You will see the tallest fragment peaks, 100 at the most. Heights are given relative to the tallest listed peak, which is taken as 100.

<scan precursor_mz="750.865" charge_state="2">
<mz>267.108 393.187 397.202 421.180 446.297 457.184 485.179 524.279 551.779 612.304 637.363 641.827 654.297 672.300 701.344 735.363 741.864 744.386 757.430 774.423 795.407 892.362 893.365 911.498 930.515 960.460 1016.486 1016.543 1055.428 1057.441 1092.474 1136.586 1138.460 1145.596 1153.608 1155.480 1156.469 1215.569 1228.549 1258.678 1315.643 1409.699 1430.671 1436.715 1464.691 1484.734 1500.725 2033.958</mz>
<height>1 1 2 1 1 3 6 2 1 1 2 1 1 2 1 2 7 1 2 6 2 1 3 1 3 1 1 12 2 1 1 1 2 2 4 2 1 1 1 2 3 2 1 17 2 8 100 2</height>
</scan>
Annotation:
446.297,y_4+
1016.543,y_8+
1153.608,y_9+ +H
641.827,y_10++ +E
485.179,b_4+
892.362,b_7+ +PYF
1055.428,b_8+ +Y
1156.469,b_9+ +T
1136.586,y_9-NH3+
421.180,b_4-CH4SO+
1092.474,b_9-CH4SO+
1138.460,b_9-H2O+
457.184,a_4+
741.864,precursor-H2O++
1500.725,precursor+
Rank 1: AM(ox)EHPYFYTVVK
ID confidence: confident, 99%
Competing matches: none
Formula: C71H101N15O19S
Monoisotopic mass: 1499.7119 Da
Intensity explained: 64%
Backbone bonds with an ion: 6 of 11
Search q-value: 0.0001
Protein match: Casein kinase II subunit alpha (Csnk2a1, Q60737)

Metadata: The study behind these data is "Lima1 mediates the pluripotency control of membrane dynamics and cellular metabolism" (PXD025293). Sample species: Mus musculus. Experimental condition: treatment: proximity-dependent biotinylation of Lima1 interactors; extract: anti-biotin antibody enrichment of biotinylated peptides. The peptides come from proteins digested with trypsin. Tandem mass spectra were obtained on timsTOF Pro. Peaks come from MaxQuant's processed lists, in which most multiply charged fragments are given as 1+.